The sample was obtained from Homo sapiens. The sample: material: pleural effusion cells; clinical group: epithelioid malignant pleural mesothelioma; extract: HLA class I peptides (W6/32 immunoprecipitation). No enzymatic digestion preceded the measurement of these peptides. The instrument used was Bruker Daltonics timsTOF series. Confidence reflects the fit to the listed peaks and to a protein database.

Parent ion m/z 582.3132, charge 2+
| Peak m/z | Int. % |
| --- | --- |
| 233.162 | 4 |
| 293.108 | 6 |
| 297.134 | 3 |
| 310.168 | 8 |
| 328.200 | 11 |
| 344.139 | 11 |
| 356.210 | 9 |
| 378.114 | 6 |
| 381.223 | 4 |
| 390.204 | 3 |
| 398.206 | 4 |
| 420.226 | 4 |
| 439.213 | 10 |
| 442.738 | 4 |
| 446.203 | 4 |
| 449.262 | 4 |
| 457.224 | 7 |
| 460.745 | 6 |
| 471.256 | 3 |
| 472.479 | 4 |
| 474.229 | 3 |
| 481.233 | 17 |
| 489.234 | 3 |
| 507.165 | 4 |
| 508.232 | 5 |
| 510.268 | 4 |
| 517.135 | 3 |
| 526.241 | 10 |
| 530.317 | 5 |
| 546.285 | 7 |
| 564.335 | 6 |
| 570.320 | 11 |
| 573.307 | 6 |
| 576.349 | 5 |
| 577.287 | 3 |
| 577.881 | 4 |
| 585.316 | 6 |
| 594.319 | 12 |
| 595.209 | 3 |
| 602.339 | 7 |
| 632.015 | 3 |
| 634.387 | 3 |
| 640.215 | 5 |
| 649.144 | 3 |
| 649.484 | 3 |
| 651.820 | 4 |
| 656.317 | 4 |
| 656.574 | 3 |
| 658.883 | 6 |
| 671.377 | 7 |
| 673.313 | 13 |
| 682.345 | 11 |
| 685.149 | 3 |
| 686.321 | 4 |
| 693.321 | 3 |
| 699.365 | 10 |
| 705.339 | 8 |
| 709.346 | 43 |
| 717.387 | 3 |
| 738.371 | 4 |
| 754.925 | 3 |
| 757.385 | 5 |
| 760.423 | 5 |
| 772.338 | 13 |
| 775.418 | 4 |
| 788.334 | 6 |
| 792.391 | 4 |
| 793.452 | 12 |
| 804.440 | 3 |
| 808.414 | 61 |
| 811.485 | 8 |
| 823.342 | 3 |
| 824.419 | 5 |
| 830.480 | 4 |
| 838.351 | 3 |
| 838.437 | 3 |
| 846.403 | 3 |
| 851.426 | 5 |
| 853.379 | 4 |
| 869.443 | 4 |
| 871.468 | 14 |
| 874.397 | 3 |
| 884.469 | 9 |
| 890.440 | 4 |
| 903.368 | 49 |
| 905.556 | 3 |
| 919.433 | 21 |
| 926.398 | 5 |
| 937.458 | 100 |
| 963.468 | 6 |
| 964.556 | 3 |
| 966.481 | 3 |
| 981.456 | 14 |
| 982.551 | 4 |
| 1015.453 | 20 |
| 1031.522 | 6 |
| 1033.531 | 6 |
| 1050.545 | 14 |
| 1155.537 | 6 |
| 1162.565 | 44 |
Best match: ILEVDLKNGY
Confidence: 50%
Not ruled out: LLEVDLKNGY, probability 50%
Measured neutral mass: 1162.612 Da
Assignments (top candidate): 481.233 = y4; 594.319 = y5; 709.346 = y6; 808.414 = y7; 937.458 = y8; 1050.545 = y9; 356.210 = b3; 811.485 = b7; 982.551 = b9; 577.287 = y5-17; 919.433 = y8-18; 573.307 = precursor-18^2; 344.139 = int. EVD; 457.224 = int. LEVD; 471.256 = int. DLKN
Probable second peptide in the scan: FLDDFESKY, 2+, precursor 582.26. Ions: 526.241 = y4; 673.313 = y5; 788.334 = y6; 903.368 = y7